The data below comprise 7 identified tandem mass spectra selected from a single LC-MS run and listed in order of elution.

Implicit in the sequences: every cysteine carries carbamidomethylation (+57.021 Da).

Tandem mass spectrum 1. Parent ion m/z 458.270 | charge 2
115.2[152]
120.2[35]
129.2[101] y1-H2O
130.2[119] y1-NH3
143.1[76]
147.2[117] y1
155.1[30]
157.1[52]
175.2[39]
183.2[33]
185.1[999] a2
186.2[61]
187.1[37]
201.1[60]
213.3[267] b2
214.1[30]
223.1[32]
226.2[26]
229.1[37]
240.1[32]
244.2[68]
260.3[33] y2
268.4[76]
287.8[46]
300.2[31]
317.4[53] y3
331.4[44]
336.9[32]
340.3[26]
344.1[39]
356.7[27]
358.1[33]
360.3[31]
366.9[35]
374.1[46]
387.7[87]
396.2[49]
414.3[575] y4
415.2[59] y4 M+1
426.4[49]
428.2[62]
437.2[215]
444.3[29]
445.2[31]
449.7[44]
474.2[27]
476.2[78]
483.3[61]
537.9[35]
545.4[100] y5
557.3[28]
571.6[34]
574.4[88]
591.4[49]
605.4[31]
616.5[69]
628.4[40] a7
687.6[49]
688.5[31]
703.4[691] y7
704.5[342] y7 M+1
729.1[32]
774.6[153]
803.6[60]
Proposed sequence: LVSAMPGLK
Probability: 99%
Intensity explained: 57%

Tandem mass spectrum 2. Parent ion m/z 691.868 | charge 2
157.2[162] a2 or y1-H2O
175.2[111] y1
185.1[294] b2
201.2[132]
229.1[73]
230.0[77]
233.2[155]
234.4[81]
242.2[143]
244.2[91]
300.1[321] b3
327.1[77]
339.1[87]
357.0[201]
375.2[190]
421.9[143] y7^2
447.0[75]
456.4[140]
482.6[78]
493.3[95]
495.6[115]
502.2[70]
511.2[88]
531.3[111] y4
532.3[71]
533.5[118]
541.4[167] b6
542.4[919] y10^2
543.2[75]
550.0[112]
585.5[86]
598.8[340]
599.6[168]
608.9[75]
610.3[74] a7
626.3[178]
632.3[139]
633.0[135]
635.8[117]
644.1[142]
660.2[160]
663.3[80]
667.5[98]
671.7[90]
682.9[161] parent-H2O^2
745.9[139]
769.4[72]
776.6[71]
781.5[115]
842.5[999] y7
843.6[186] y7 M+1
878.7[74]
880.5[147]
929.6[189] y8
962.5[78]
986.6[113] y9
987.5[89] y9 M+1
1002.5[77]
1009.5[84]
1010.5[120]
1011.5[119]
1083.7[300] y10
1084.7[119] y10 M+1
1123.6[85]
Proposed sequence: LADPGSPTLIQDR
Probability: 99%
Intensity explained: 46%

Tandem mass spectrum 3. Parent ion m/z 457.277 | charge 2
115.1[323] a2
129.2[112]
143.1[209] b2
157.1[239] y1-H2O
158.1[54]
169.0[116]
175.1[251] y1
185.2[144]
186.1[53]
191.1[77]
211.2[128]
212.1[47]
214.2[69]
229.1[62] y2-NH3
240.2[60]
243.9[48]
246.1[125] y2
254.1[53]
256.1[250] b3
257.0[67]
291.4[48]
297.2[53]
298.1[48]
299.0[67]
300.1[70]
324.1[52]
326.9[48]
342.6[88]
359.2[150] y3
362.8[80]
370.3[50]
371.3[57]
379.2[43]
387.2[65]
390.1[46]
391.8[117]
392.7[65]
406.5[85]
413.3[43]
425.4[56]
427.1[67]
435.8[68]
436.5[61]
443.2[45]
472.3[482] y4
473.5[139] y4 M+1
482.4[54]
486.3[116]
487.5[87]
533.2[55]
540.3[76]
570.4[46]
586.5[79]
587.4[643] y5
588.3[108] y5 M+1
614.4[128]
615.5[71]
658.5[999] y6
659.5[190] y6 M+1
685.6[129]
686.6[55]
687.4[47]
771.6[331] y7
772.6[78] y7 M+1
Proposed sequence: AAIADLLAR
Probability: 99%
Intensity explained: 57%

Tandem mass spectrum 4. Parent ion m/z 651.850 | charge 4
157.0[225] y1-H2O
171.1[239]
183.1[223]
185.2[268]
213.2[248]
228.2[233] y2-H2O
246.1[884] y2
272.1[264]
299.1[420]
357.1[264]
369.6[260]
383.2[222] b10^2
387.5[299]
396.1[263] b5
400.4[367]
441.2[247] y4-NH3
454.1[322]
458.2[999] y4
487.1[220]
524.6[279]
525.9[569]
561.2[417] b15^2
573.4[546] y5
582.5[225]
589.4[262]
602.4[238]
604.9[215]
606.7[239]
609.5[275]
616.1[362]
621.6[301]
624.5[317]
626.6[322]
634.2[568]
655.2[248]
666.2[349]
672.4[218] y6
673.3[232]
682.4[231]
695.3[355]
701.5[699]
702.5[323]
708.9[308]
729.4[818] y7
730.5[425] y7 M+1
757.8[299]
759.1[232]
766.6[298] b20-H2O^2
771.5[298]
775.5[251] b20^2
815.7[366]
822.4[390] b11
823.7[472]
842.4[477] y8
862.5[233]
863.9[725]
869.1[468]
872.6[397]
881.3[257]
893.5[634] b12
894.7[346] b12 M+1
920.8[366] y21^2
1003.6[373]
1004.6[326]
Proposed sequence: AAGPVGGVVGGAVGAATGTVGGVLGVDPDAR
Probability: 90%
Intensity explained: 36%

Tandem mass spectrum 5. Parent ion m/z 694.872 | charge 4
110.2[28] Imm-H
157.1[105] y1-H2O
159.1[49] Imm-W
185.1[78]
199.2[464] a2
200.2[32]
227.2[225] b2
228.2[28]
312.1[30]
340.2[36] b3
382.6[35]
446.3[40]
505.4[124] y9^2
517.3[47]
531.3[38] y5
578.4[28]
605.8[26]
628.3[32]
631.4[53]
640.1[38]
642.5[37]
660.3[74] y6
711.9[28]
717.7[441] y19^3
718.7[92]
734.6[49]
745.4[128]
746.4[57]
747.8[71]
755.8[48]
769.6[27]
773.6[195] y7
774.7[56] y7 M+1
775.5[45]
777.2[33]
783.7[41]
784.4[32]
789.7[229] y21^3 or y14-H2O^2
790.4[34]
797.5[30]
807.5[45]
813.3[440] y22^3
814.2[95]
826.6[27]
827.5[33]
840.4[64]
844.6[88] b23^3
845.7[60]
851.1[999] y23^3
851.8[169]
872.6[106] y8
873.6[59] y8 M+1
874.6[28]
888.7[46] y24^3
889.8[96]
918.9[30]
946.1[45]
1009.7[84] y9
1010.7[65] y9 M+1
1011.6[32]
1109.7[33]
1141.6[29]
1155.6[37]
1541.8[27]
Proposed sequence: LILATDPDREGEAISWHVIEALTAR
Probability: 99%
Intensity explained: 66%

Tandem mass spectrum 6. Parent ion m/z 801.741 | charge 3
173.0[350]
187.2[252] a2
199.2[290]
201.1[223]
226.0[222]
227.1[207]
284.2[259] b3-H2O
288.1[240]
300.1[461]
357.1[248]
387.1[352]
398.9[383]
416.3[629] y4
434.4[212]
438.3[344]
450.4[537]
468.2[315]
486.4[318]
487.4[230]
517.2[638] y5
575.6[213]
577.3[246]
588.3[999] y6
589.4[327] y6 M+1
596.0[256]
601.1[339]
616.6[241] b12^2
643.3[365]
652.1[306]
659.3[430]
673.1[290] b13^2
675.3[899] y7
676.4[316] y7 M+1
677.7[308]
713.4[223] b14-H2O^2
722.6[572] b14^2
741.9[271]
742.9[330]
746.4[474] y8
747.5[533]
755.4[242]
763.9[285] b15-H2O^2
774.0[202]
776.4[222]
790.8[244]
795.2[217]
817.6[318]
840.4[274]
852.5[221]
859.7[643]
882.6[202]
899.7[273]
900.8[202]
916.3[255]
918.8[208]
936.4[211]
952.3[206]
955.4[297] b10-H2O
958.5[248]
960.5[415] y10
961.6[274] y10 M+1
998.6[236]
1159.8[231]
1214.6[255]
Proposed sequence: VDSIAGDFPAEEIVTIASATPSGR
Probability: 90%
Intensity explained: 35%

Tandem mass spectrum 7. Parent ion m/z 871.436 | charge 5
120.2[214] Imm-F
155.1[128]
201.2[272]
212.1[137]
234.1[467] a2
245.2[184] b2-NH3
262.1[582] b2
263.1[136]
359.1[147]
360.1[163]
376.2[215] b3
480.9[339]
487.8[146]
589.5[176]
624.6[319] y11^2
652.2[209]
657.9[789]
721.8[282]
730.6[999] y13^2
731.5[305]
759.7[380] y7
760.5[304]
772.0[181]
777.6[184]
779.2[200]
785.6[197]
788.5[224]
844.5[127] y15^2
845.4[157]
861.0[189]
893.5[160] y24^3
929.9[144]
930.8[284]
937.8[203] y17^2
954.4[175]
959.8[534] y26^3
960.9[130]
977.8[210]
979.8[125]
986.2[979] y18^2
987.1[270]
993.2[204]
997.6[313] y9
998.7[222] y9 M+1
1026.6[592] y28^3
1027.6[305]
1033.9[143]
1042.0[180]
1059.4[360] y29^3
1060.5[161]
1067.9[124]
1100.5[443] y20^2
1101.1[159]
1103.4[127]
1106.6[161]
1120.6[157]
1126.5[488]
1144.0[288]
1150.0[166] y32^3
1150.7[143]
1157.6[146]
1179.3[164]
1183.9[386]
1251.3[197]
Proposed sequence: NFNPMMATAAEVTVAQVEHLVEPGEIDPDHIHTPGIFIGR
Probability: 90%
Intensity explained: 43%

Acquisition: Source organism: Methylorubrum extorquens PA1. The sample: strain: PA1; material: bacterial cells. Protein cleavage by trypsin. The instrument in this experiment was Orbitrap Fusion; ions were fragmented by HCD. Fragment m/z values are accurate only to about 0.5.